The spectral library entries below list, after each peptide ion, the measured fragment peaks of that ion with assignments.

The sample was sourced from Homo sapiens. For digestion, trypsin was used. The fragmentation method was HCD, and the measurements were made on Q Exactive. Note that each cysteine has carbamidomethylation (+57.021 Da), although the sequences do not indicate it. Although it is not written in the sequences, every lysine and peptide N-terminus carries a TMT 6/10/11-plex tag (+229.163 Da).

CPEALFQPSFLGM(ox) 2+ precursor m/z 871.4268
1075.546 <31> <b7>,
1047.551 <11> <a7>,
964.515 <17>,
947.488 <44> <b6>,
919.493 <13> <a6>,
800.419 <98> <b5>,
772.425 <20> <a5>,
766.401 <11>,
687.335 <100> <b4>,
686.349 <4> <int PEALFQ>,
667.313 <4> <y6>,
659.341 <13> <a4>,
616.298 <45> <b3>,
609.373 <4>,
608.370 <3>,
603.315 <2> <y6-CH4SO>,
588.303 <9> <a3>,
581.376 <3>,
530.299 <3>,
495.285 <5>,
494.282 <4>,
487.254 <2> <b2>,
474.272 <2>,
445.245 <4> <int PSFL>,
417.250 <7>,
415.198 <4>,
411.225 <4> <int PEAL>,
390.202 <54> <b1>,
383.230 <3>,
362.207 <17> <a1>,
344.171 <5>,
336.159 <11> <y3>,
332.161 <20> <int PSF>,
331.218 <3>,
314.150 <26> <int PSF-H2O>,
308.652 <4>,
304.166 <4>,
298.140 <11> <int PEA>,
295.141 <3>,
286.155 <2>,
278.114 <3>,
276.135 <10> <int FQ>,
261.160 <5> <int LF>,
235.108 <3> <int SF>,
233.165 <9> <int LF-CO>,
230.171 <19> <whole tag>,
227.103 <3> <int PE>,
223.075 <47> <y2>,
209.092 <5> <int PE-H2O>,
207.113 <4> <int SF-CO>,
188.038 <3>,
185.092 <15> <int PS>,
178.192 <5>,
178.186 <9>,
176.160 <3>,
173.150 <3>,
167.082 <19> <int PS-H2O>,
166.053 <29> <y1>,
165.102 <4>,
159.077 <31> <y2-CH4SO>,
157.097 <6> <int PS-CO>,
124.039 <3>,
120.081 <57> <Imm-F>,
101.071 <3> <Imm-Q>
Assignment confidence: 99%

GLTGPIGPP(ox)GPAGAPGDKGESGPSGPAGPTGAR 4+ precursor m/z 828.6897
1769.855 <4>,
1297.615 <6> <y15>,
1196.101 <23> <y25^2+ 13C>,
1195.599 <12> <y25^2+>,
1139.074 <6> <y24^2+>,
1111.552 <12> <y13>,
1110.565 <11> <y23^2+>,
1092.627 <6> <b10>,
1062.038 <5> <y22^2+>,
1026.521 <15> <y21^2+>,
1024.518 <8> <y12>,
998.010 <6> <y20^2+>,
967.496 <9> <y11>,
962.491 <53> <y19^2+>,
953.987 <5> <y19-NH3^2+>,
942.448 <4>,
885.450 <4> <y17^2+>,
870.445 <4> <y10>,
825.505 <76> <b7>,
813.433 <5> <int PGDKGE>,
797.510 <6> <a7>,
783.412 <10> <y9>,
781.515 <4>,
775.419 <6>,
768.484 <40> <b6>,
740.489 <48> <a6>,
726.391 <9> <y8>,
655.399 <14> <b5>,
570.346 <7>,
558.346 <100> <b4>,
558.300 <8> <y6>,
540.336 <7> <b4-H2O>,
537.812 <5>,
536.284 <6>,
530.786 <5>,
530.351 <4> <a4>,
501.325 <21> <b3>,
501.279 <5> <y5>,
493.242 <5> <int PP(ox)GPAG>,
473.330 <4> <a3>,
467.226 <8> <int P(ox)GPAGA>,
439.231 <8>,
436.220 <5> <int PP(ox)GPA>,
408.225 <4>,
400.277 <23> <b2>,
396.188 <8> <int P(ox)GPAG>,
372.282 <13> <a2>,
339.167 <6> <int P(ox)GPA>,
328.203 <6>,
325.151 <7> <int GPP(ox)G>,
311.172 <4>,
297.156 <7> <int PAGA>,
287.192 <10> <b1>,
269.161 <5>,
268.130 <20> <int GPP(ox)>,
230.171 <17> <whole tag>,
226.119 <13> <int GPA>,
211.108 <7> <int PP(ox)>,
178.190 <13>,
175.119 <8> <y1>,
171.077 <13> <int P(ox)G>,
169.097 <4> <int PA>,
155.082 <15> <int GP>,
141.102 <4> <int PA-CO>
Assignment confidence: 85%